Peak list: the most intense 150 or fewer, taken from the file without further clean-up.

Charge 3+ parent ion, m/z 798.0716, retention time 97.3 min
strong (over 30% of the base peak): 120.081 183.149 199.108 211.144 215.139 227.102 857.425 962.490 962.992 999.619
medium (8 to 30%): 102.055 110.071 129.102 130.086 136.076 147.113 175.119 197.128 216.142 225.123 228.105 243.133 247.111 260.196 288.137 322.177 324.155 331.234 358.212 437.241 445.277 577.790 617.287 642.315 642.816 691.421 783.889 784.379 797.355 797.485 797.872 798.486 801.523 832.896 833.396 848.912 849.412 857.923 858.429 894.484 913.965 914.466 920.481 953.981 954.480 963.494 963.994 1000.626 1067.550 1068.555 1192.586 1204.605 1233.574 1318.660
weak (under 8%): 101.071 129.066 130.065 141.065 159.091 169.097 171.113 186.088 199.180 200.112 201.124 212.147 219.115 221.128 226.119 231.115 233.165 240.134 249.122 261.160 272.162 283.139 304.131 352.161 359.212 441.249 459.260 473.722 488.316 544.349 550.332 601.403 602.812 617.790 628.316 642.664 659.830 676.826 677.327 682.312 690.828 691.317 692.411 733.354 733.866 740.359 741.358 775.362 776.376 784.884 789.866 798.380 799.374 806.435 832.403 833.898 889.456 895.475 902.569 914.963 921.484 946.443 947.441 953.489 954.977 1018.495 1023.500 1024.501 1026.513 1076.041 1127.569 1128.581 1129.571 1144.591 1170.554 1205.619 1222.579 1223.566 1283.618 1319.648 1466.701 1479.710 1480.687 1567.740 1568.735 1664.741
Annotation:
y1	147.113
y2	260.196
y3	331.234
y4	445.277
y5	544.349
y6	691.421
y7	806.435
y8	920.481
y9	1067.550
y10	1204.605
y10 2+	602.812
y11	1318.660
y11 2+	659.830
y13 2+	783.889
y14 2+	857.425
y15 2+	913.965
y16 2+	962.490
b2	243.133
y1-H2O	129.102
y1-NH3	130.086
y14-NH3 2+	848.912
y16-H2O 2+	953.489
y16-NH3 2+	953.981
y17-NH3 2+	1018.495
b2-H2O	225.123
b3-H2O	322.177
a1	102.055
a2	215.139
internal PEP	324.155
internal PLF	358.212
internal LPEP	437.241
internal PLFT	459.260
imm. H	110.071
imm. F	120.081
a2 iso1	216.142
y14-NH3 2+ iso1	849.412
y14 2+ iso1	857.923
y14 2+ iso2	858.429
y15 2+ iso1	914.466
y15 2+ iso2	914.963
y8 iso1	921.484
y16-NH3 2+ iso1	954.480
y16-NH3 2+ iso2	954.977
y16 2+ iso1	962.992
y16 2+ iso2	963.494
y16 2+ iso3	963.994
y9 iso1	1068.555
y10 iso1	1205.619
First choice: ELPEPLFTFNHFNDFVNAIK 99%
Elemental formula: C114H162N26O31 | Calculated monoisotopic mass: 2391.1899 Da | Precursor error: +1.3 ppm | Matched intensity: 44% | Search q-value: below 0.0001 | Measured neutral mass: 2391.193 Da | Order taken from the database: E1-L2, P3-E4, T8-F9

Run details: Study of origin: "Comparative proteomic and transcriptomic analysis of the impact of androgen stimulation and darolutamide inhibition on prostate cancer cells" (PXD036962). Taxon: Homo sapiens. Androgen-sensitive VCaP prostate cancer cells were stimulated with the synthetic androgen R1881 and treated with the AR antagonist darolutamide, and profiled by label-free proteomics at two time points. The study compares protein responses with transcript responses to androgen stimulation and AR inhibition. VCaP cells lysed in 5% SDS, trypsin digestion (S-trap), high-pH reverse phase fractionation into 6 fractions, 2 h nanoLC-MS/MS on Q Exactive Plus, label-free quantification with MaxQuant. Proteolytic enzyme: trypsin. Instrument = Q Exactive Plus; fragmentation = HCD.